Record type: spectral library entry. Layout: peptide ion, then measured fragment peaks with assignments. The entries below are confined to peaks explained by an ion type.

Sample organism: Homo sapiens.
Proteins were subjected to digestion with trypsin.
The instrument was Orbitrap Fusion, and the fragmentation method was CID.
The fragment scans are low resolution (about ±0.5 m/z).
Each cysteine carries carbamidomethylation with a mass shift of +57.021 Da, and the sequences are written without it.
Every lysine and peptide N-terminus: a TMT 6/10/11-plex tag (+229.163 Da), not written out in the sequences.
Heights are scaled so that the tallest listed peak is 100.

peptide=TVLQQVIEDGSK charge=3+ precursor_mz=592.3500
376.37 48 y1
377.42 5 y1 iso1
400.42 15 b5^2+
430.41 10 b2 or y6-H2O^2+
449.92 60 b6^2+
463.38 27 y2
502.39 6 y3-H2O
506.71 100 b7^2+
520.39 30 y3
543.50 5 b3
571.14 39 b8^2+
617.31 10 y4-H2O or y9^2+
628.43 24 b9^2+
635.31 19 y4
657.08 38 b10^2+
691.48 8 b11-H2O^2+
700.53 63 b11^2+
764.37 18 y5
799.42 11 b5
877.69 8 y6
898.42 21 b6
1011.44 7 b7
Est. probability: 0.99

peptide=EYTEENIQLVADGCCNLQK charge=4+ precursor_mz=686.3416
376.44 37 y1
498.55 11 b6^2+
504.45 42 y2
555.10 100 y7^2+ or b7^2+
648.25 94 y9^2+
697.24 18 y10^2+
725.20 90 b10^2+
754.11 47 y11^2+
760.70 42 b11^2+
818.25 66 y12^2+ or b12^2+
Est. probability: 0.99